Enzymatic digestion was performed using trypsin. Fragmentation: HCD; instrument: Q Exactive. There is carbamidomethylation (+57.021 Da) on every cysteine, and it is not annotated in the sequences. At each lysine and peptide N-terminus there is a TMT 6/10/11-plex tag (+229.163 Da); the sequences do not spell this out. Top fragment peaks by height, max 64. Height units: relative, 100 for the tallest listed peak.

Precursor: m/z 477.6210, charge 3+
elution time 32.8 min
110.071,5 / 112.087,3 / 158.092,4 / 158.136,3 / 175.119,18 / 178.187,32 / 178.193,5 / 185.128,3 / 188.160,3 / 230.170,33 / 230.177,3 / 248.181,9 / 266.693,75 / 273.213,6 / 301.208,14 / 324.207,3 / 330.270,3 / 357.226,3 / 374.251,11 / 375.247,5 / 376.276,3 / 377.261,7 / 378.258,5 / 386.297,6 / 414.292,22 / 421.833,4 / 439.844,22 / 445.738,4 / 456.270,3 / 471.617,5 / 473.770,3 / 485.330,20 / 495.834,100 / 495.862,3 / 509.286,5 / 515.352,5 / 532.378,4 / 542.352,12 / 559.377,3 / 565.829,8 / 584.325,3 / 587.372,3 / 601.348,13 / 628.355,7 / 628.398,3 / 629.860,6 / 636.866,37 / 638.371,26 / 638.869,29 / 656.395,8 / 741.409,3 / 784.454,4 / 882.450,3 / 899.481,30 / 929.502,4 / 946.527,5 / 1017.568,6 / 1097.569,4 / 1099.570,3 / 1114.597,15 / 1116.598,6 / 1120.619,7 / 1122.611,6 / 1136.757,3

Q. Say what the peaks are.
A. y2^2 = 266.69, intact tag = 230.17, b7 = 899.48, b2 = 414.29, b3 = 485.33, y1 = 175.12, b1 = 301.21, int. QDK = 601.35, b4 = 542.35, b5 = 656.40, y8^2 = 565.83, a1 = 273.21, a2 = 386.30, y7 = 1017.57, y2-NH3 = 515.35, prec-H2O^3 = 471.62, y7^2 = 509.29, y6 = 946.53, y2 = 532.38, b6 = 784.45, y1-NH3 = 158.09, y6-NH3 = 929.50, b7-NH3 = 882.45, a5 = 628.40, int. LA = 185.13, y3^2 = 324.21, imm(R-NH3) = 112.09, y6^2 = 473.77

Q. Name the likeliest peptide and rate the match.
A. ALAGNQDKR - almost certain, 99%

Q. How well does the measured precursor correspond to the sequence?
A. Calculation gives m/z 477.6208, hence an error of +0.3 ppm.

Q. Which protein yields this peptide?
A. Alpha-2-macroglobulin (A2M, P01023), residues 1155 to 1163.